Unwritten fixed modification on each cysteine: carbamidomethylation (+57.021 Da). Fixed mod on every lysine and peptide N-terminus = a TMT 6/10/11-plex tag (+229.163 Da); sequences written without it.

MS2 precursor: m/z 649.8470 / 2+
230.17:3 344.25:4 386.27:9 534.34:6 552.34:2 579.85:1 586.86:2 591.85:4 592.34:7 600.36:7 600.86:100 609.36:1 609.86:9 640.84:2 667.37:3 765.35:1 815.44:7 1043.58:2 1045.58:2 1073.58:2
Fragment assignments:
y3+ +ASK: 534.34
b1+ +R: 386.27
b4+ +PS(ph)D: 765.35
y6-H3PO4+: 815.44
b3-H3PO4+: 552.34
b4-H3PO4+: 667.37
precursor-H3PO4++: 600.86
precursor-H2O++: 640.84
tag ion: 230.17
Best hit: RPS(ph)DASK
Conf.: very high
Runners-up: nothing close
Chemical formula: C46[13C]8H94N13[15N]2O19P | Precursor mass error: -0.2 ppm | Share of listed intensity explained: 76% | Cleavages seen: 2 of 6 | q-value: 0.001 | Protein: Coatomer subunit delta (arcn1a, Q7ZW27) | Location: 255-261 | Precursor neutral mass: 1297.679 Da | Stretches of unproven order: P2-D4, A5-K7

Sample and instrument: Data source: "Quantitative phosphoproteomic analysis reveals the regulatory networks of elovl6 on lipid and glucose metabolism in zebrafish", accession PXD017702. Sample source (organism): Danio rerio. Sample conditions: material: liver; extract: IMAC phosphopeptide enrichment; tmt mix: wild type and elovl6 knockout livers. Digestion protease: trypsin. MS instrument: Q Exactive Plus | fragmentation: HCD.